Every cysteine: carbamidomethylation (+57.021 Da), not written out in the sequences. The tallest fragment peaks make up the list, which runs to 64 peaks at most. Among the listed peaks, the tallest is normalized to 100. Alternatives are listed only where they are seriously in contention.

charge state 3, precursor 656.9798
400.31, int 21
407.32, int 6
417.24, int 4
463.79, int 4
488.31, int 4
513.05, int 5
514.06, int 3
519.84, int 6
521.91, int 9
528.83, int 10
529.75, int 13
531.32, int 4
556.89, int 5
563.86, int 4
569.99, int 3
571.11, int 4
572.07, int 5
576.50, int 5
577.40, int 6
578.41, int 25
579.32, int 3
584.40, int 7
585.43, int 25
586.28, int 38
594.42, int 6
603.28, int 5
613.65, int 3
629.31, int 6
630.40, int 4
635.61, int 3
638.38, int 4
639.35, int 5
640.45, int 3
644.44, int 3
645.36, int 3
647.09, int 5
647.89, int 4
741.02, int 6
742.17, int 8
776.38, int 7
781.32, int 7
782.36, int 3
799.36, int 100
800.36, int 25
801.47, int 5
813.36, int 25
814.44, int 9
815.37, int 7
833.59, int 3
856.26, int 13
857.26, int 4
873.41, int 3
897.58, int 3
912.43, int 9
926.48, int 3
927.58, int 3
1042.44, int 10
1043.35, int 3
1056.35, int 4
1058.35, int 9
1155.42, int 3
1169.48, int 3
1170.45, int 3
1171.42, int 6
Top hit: unassigned

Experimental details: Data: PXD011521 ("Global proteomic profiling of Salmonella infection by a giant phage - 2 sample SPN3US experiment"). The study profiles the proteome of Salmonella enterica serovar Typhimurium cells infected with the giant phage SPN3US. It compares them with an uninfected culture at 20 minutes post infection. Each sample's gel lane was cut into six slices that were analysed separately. Proteolysis: trypsin. Note that the instrument was LTQ Orbitrap Velos. Fragments were measured at unit resolution, so match them within 0.5 m/z.